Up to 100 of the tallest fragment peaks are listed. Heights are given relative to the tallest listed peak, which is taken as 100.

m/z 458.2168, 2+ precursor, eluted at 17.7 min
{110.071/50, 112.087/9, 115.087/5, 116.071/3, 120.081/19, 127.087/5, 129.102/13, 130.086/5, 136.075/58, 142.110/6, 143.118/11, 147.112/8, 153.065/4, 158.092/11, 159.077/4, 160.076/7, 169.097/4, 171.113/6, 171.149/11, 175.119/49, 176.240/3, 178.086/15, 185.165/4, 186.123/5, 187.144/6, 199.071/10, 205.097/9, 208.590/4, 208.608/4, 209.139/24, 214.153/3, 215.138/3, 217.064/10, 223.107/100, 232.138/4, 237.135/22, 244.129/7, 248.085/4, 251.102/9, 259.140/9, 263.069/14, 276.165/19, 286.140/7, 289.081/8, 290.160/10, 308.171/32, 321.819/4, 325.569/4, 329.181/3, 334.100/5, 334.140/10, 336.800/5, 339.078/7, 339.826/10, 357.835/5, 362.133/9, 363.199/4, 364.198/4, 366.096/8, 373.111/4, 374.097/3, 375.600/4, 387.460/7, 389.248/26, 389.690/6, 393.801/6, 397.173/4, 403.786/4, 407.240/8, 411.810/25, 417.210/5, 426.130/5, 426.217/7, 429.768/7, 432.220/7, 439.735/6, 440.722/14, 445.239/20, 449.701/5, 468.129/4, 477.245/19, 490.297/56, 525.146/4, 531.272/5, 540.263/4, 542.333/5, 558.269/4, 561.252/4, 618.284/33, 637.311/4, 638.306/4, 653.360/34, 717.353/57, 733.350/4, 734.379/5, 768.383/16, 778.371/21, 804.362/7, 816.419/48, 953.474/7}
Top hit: M[Oxidation]DYTLTR
Estimated confidence: 0.99
Mods: oxidation on M1
Error: +2.5 ppm
Bond coverage: 6 of 6
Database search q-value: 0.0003
Neutral mass: 914.419 Da
Order taken from the database: none
Peak identities: 175.12 = y(1); 276.17 = y(2); 389.25 = y(3); 490.30 = y(4); 653.36 = y(5); 768.38 = y(6); 263.07 = b(2); 426.13 = b(3); 158.09 = y(1)-NH3; 259.14 = y(2)-NH3; 199.07 = b(2)-CH4SO; 362.13 = b(3)-CH4SO; 426.22 = prec-CH4SO(2+); 449.70 = prec-NH3(2+); 112.09 = immonium R-NH3; 136.08 = immonium Y

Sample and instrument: Digest: trypsin. Mass spectrometer Q Exactive, fragmentation HCD.